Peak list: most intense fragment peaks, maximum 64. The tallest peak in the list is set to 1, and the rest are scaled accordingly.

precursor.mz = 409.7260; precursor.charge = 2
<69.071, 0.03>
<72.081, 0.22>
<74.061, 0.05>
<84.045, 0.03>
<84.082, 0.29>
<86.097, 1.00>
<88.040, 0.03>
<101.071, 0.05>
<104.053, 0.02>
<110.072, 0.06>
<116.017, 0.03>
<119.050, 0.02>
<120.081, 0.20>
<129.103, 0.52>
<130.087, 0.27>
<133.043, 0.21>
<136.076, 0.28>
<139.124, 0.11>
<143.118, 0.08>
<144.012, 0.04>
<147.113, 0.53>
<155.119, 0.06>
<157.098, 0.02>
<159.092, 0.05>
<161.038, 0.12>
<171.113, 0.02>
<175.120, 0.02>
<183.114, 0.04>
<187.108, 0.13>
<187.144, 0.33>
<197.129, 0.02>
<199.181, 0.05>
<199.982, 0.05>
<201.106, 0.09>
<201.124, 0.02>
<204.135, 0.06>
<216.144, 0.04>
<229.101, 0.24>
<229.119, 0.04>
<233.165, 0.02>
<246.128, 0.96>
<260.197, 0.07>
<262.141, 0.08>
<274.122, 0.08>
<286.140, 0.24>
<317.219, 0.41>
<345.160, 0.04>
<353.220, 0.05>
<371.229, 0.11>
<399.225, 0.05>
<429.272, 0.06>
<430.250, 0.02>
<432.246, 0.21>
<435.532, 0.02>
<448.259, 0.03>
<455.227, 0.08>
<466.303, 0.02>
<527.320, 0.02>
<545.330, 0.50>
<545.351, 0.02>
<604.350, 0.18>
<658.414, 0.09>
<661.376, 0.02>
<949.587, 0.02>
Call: LC[Carbamidomethyl]AIVDK
Est. probability: 70%
Could also be: C[Carbamidomethyl]LAIVDK (20%)
Two adjacent residues could be the other way round.
Precursor neutral mass: 817.437 Da
Fragment ions, assuming the first: 72.081 = imm. V, 84.082 = imm. K-NH3, 86.097 = imm. L/I, 88.040 = imm. D, 129.103 = y1-H2O, 130.087 = y1-NH3, 133.043 = imm. C(cam), 147.113 = y1, 246.128 = a2, 262.141 = y2, 274.122 = b2, 345.160 = b3, 399.225 = internal AIVD, 527.320 = y5-H2O, 545.330 = y5

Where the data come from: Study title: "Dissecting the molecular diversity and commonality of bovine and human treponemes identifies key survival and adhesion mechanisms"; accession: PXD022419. Conditions of this sample: organism: Treponema phagedenis; material: cell pellet. Protein digestion was performed with trypsin. Run on Q Exactive.